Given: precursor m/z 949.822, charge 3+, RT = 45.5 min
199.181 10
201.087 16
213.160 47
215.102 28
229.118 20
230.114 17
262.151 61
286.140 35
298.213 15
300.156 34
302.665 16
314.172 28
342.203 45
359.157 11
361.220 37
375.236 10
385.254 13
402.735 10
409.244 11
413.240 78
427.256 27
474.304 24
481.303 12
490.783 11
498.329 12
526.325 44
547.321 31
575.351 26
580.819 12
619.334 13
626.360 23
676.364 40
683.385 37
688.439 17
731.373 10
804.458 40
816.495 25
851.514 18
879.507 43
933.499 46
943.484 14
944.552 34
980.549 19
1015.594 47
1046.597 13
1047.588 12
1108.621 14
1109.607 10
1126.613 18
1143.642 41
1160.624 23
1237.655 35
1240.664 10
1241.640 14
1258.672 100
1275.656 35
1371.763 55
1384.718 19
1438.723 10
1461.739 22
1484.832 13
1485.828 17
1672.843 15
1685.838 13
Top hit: DVAVEATTFQLPHAQLVEFTEFQAR
How sure: 60%
Peaks accounted for: 215.102 -> b2, 286.140 -> b3, 1438.723 -> y12, 1672.843 -> y14
Another precursor seems to contribute: IVEALIDQAQQLTLVSR (2+, m/z 949.04): 213.160 -> b2, 262.151 -> y2, 342.203 -> b3, 361.220 -> y3, 413.240 -> b4, 474.304 -> y4, 526.325 -> b5, 575.351 -> y5, 688.439 -> y6, 816.495 -> y7, 944.552 -> y8, 1015.594 -> y9, 1143.642 -> y10, 1258.672 -> y11, 1371.763 -> y12

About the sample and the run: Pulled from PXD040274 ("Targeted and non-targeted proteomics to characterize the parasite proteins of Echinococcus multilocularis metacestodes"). The sample was taken from Echinococcus multilocularis. The proteins were cleaved with trypsin. Fragmented by HCD.